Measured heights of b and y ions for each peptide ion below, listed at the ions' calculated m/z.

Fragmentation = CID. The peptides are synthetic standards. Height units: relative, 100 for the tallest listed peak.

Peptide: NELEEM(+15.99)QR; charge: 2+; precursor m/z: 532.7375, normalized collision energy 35
m_z = 175.119 | h = 3 | assignment = y1
m_z = 244.093 | h = 35 | assignment = b2
m_z = 303.178 | h = 8 | assignment = y2
m_z = 354.653 | h = 1 | assignment = y5²⁺
m_z = 357.177 | h = 36 | assignment = b3
m_z = 411.195 | h = 9 | assignment = y6²⁺
m_z = 450.213 | h = 13 | assignment = y3
m_z = 475.716 | h = 5 | assignment = y7²⁺
m_z = 486.219 | h = 19 | assignment = b4
m_z = 579.255 | h = 39 | assignment = y4
m_z = 615.262 | h = 6 | assignment = b5
m_z = 708.298 | h = 78 | assignment = y5
m_z = 762.297 | h = 4 | assignment = b6
m_z = 821.382 | h = 100 | assignment = y6
m_z = 890.356 | h = 4 | assignment = b7

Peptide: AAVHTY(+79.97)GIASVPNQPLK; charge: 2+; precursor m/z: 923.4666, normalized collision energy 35
m_z = 357.250 | h = 9 | assignment = y3
m_z = 379.209 | h = 6 | assignment = b4
m_z = 441.756 | h = 2 | assignment = y8²⁺
m_z = 480.257 | h = 5 | assignment = b5
m_z = 485.308 | h = 8 | assignment = y4
m_z = 526.234 | h = 1 | assignment = b10²⁺
m_z = 533.816 | h = 2 | assignment = y10²⁺
m_z = 562.327 | h = 3 | assignment = y11²⁺
m_z = 599.351 | h = 4 | assignment = y5
m_z = 624.295 | h = 6 | assignment = b12²⁺
m_z = 681.316 | h = 3 | assignment = b13²⁺
m_z = 683.842 | h = 3 | assignment = y12²⁺
m_z = 696.404 | h = 100 | assignment = y6
m_z = 723.286 | h = 12 | assignment = b6
m_z = 734.366 | h = 3 | assignment = y13²⁺
m_z = 745.345 | h = 14 | assignment = b14²⁺
m_z = 780.308 | h = 16 | assignment = b7
m_z = 793.872 | h = 20 | assignment = b15²⁺
m_z = 795.472 | h = 14 | assignment = y7
m_z = 802.895 | h = 43 | assignment = y14²⁺
m_z = 850.414 | h = 21 | assignment = b16²⁺
m_z = 852.429 | h = 15 | assignment = y15²⁺
m_z = 882.504 | h = 39 | assignment = y8
m_z = 887.948 | h = 9 | assignment = y16²⁺
m_z = 893.392 | h = 36 | assignment = b8
m_z = 953.541 | h = 28 | assignment = y9
m_z = 964.429 | h = 23 | assignment = b9
m_z = 1051.461 | h = 8 | assignment = b10
m_z = 1066.625 | h = 3 | assignment = y10
m_z = 1123.647 | h = 15 | assignment = y11
m_z = 1150.529 | h = 30 | assignment = b11
m_z = 1247.582 | h = 3 | assignment = b12
m_z = 1361.625 | h = 2 | assignment = b13
m_z = 1366.677 | h = 9 | assignment = y12
m_z = 1467.724 | h = 16 | assignment = y13
m_z = 1489.683 | h = 12 | assignment = b14
m_z = 1586.736 | h = 2 | assignment = b15
m_z = 1699.820 | h = 4 | assignment = b16

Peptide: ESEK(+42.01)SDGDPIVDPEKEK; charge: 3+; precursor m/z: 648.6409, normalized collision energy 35
m_z = 276.155 | h = 2 | assignment = y2
m_z = 315.676 | h = 3 | assignment = y5²⁺
m_z = 373.190 | h = 5 | assignment = y6²⁺
m_z = 388.159 | h = 2 | assignment = b7²⁺
m_z = 404.250 | h = 1 | assignment = y3
m_z = 422.724 | h = 2 | assignment = y7²⁺
m_z = 479.266 | h = 1 | assignment = y8²⁺
m_z = 494.199 | h = 2 | assignment = b9²⁺
m_z = 516.230 | h = 4 | assignment = b4
m_z = 527.793 | h = 19 | assignment = y9²⁺
m_z = 533.293 | h = 13 | assignment = y4
m_z = 550.741 | h = 2 | assignment = b10²⁺
m_z = 585.306 | h = 12 | assignment = y10²⁺
m_z = 600.275 | h = 2 | assignment = b11²⁺
m_z = 603.262 | h = 6 | assignment = b5
m_z = 613.817 | h = 14 | assignment = y11²⁺
m_z = 630.346 | h = 38 | assignment = y5
m_z = 671.330 | h = 27 | assignment = y12²⁺
m_z = 706.315 | h = 3 | assignment = b13²⁺
m_z = 714.846 | h = 100 | assignment = y13²⁺
m_z = 718.289 | h = 2 | assignment = b6
m_z = 745.373 | h = 2 | assignment = y6
m_z = 770.836 | h = 2 | assignment = b14²⁺
m_z = 799.899 | h = 21 | assignment = y14²⁺
m_z = 834.884 | h = 2 | assignment = b15²⁺
m_z = 844.441 | h = 3 | assignment = y7
m_z = 864.420 | h = 5 | assignment = y15²⁺
m_z = 890.337 | h = 4 | assignment = b8
m_z = 899.405 | h = 2 | assignment = b16²⁺
m_z = 907.936 | h = 4 | assignment = y16²⁺
m_z = 1054.578 | h = 2 | assignment = y9

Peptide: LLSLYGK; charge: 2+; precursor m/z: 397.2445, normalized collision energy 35
m_z = 227.175 | h = 31 | assignment = b2
m_z = 314.207 | h = 2 | assignment = b3
m_z = 367.198 | h = 2 | assignment = y3
m_z = 480.282 | h = 2 | assignment = y4
m_z = 567.314 | h = 100 | assignment = y5
m_z = 680.398 | h = 5 | assignment = y6

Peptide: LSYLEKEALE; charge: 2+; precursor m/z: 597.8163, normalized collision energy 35
m_z = 201.123 | h = 6 | assignment = b2
m_z = 261.145 | h = 17 | assignment = y2
m_z = 332.182 | h = 2 | assignment = y3
m_z = 364.187 | h = 16 | assignment = b3
m_z = 432.229 | h = 1 | assignment = b7²⁺
m_z = 461.224 | h = 5 | assignment = y4
m_z = 467.748 | h = 9 | assignment = b8²⁺
m_z = 477.271 | h = 14 | assignment = b4
m_z = 497.758 | h = 38 | assignment = y8²⁺
m_z = 524.290 | h = 31 | assignment = b9²⁺
m_z = 541.274 | h = 3 | assignment = y9²⁺
m_z = 589.319 | h = 28 | assignment = y5
m_z = 606.313 | h = 12 | assignment = b5
m_z = 718.362 | h = 66 | assignment = y6
m_z = 734.408 | h = 7 | assignment = b6
m_z = 831.446 | h = 37 | assignment = y7
m_z = 863.451 | h = 9 | assignment = b7
m_z = 934.488 | h = 59 | assignment = b8
m_z = 994.509 | h = 39 | assignment = y8
m_z = 1047.572 | h = 100 | assignment = b9
m_z = 1081.541 | h = 8 | assignment = y9

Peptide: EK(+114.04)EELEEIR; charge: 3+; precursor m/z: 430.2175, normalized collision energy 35
m_z = 175.119 | h = 13 | assignment = y1
m_z = 186.598 | h = 1 | assignment = b2²⁺
m_z = 209.126 | h = 2 | assignment = y3²⁺
m_z = 273.648 | h = 18 | assignment = y4²⁺
m_z = 288.203 | h = 19 | assignment = y2
m_z = 315.640 | h = 1 | assignment = b4²⁺
m_z = 330.190 | h = 27 | assignment = y5²⁺
m_z = 372.188 | h = 16 | assignment = b2
m_z = 394.711 | h = 5 | assignment = y6²⁺
m_z = 417.246 | h = 70 | assignment = y3
m_z = 436.703 | h = 2 | assignment = b6²⁺
m_z = 459.232 | h = 3 | assignment = y7²⁺
m_z = 501.230 | h = 6 | assignment = b3
m_z = 546.288 | h = 100 | assignment = y4
m_z = 557.767 | h = 1 | assignment = b8²⁺
m_z = 580.301 | h = 1 | assignment = y8²⁺
m_z = 630.273 | h = 4 | assignment = b4
m_z = 659.372 | h = 7 | assignment = y5
m_z = 743.357 | h = 5 | assignment = b5

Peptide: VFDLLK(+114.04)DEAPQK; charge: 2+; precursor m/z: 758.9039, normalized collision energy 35
m_z = 247.144 | h = 3 | assignment = b2
m_z = 275.171 | h = 2 | assignment = y2
m_z = 362.171 | h = 30 | assignment = b3
m_z = 372.224 | h = 80 | assignment = y3
m_z = 443.261 | h = 42 | assignment = y4
m_z = 465.238 | h = 3 | assignment = y7²⁺
m_z = 473.256 | h = 1 | assignment = b7²⁺
m_z = 475.255 | h = 14 | assignment = b4
m_z = 521.780 | h = 10 | assignment = y8²⁺
m_z = 572.304 | h = 25 | assignment = y5
m_z = 573.295 | h = 5 | assignment = b9²⁺
m_z = 578.322 | h = 20 | assignment = y9²⁺
m_z = 588.339 | h = 24 | assignment = b5
m_z = 635.836 | h = 35 | assignment = y10²⁺
m_z = 685.851 | h = 1 | assignment = b11²⁺
m_z = 687.331 | h = 73 | assignment = y6
m_z = 709.370 | h = 9 | assignment = y11²⁺
m_z = 830.477 | h = 35 | assignment = b6
m_z = 929.469 | h = 100 | assignment = y7
m_z = 945.504 | h = 17 | assignment = b7
m_z = 1042.553 | h = 40 | assignment = y8
m_z = 1074.547 | h = 29 | assignment = b8
m_z = 1145.584 | h = 85 | assignment = b9
m_z = 1155.637 | h = 12 | assignment = y9
m_z = 1242.636 | h = 2 | assignment = b10
m_z = 1270.664 | h = 13 | assignment = y10
m_z = 1370.695 | h = 10 | assignment = b11

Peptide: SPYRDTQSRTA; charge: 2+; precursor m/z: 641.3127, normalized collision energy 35
m_z = 191.103 | h = 2 | assignment = y2
m_z = 347.204 | h = 3 | assignment = y3
m_z = 348.155 | h = 3 | assignment = b3
m_z = 434.236 | h = 7 | assignment = y4
m_z = 467.739 | h = 6 | assignment = y8²⁺
m_z = 504.257 | h = 13 | assignment = b4
m_z = 546.265 | h = 38 | assignment = b9²⁺
m_z = 549.270 | h = 14 | assignment = y9²⁺
m_z = 562.294 | h = 8 | assignment = y5
m_z = 596.789 | h = 18 | assignment = b10²⁺
m_z = 597.797 | h = 9 | assignment = y10²⁺
m_z = 619.283 | h = 100 | assignment = b5
m_z = 663.342 | h = 67 | assignment = y6
m_z = 720.331 | h = 4 | assignment = b6
m_z = 778.369 | h = 20 | assignment = y7
m_z = 848.390 | h = 12 | assignment = b7
m_z = 935.422 | h = 9 | assignment = b8

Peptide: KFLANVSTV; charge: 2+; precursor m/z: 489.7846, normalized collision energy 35
m_z = 219.134 | h = 38 | assignment = y2
m_z = 306.166 | h = 46 | assignment = y3
m_z = 389.255 | h = 31 | assignment = b3
m_z = 405.234 | h = 23 | assignment = y4
m_z = 431.245 | h = 15 | assignment = b8²⁺
m_z = 460.292 | h = 31 | assignment = b4
m_z = 519.277 | h = 15 | assignment = y5
m_z = 574.335 | h = 31 | assignment = b5
m_z = 590.314 | h = 23 | assignment = y6
m_z = 673.403 | h = 100 | assignment = b6
m_z = 703.398 | h = 8 | assignment = y7
m_z = 760.435 | h = 62 | assignment = b7
m_z = 861.483 | h = 85 | assignment = b8

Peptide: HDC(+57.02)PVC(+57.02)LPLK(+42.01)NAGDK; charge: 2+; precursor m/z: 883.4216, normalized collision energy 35
m_z = 253.093 | h = 6 | assignment = b2
m_z = 262.140 | h = 1 | assignment = y2
m_z = 319.161 | h = 5 | assignment = y3
m_z = 390.198 | h = 7 | assignment = y4
m_z = 413.124 | h = 14 | assignment = b3
m_z = 441.683 | h = 2 | assignment = b7²⁺
m_z = 442.745 | h = 2 | assignment = y8²⁺
m_z = 504.241 | h = 19 | assignment = y5
m_z = 510.177 | h = 4 | assignment = b4
m_z = 579.303 | h = 4 | assignment = y10²⁺
m_z = 609.245 | h = 20 | assignment = b5
m_z = 628.837 | h = 6 | assignment = y11²⁺
m_z = 631.805 | h = 3 | assignment = b10²⁺
m_z = 674.347 | h = 24 | assignment = y6
m_z = 677.363 | h = 13 | assignment = y12²⁺
m_z = 688.826 | h = 3 | assignment = b11²⁺
m_z = 724.345 | h = 6 | assignment = b12²⁺
m_z = 752.855 | h = 3 | assignment = b13²⁺
m_z = 757.379 | h = 49 | assignment = y13²⁺
m_z = 769.276 | h = 23 | assignment = b6
m_z = 787.431 | h = 7 | assignment = y7
m_z = 810.369 | h = 4 | assignment = b14²⁺
m_z = 814.892 | h = 6 | assignment = y14²⁺
m_z = 979.412 | h = 5 | assignment = b8
m_z = 997.568 | h = 31 | assignment = y9
m_z = 1092.496 | h = 13 | assignment = b9
m_z = 1157.598 | h = 46 | assignment = y10
m_z = 1256.667 | h = 9 | assignment = y11
m_z = 1262.602 | h = 28 | assignment = b10
m_z = 1353.719 | h = 100 | assignment = y12
m_z = 1376.645 | h = 9 | assignment = b11
m_z = 1447.682 | h = 10 | assignment = b12
m_z = 1504.703 | h = 4 | assignment = b13
m_z = 1513.750 | h = 52 | assignment = y13
m_z = 1619.730 | h = 21 | assignment = b14
m_z = 1628.777 | h = 9 | assignment = y14

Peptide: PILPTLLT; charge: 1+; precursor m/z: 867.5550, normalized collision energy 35
m_z = 324.228 | h = 4 | assignment = b3
m_z = 421.281 | h = 1 | assignment = b4
m_z = 522.329 | h = 9 | assignment = b5
m_z = 544.334 | h = 67 | assignment = y5
m_z = 635.413 | h = 56 | assignment = b6
m_z = 657.418 | h = 18 | assignment = y6
m_z = 748.497 | h = 100 | assignment = b7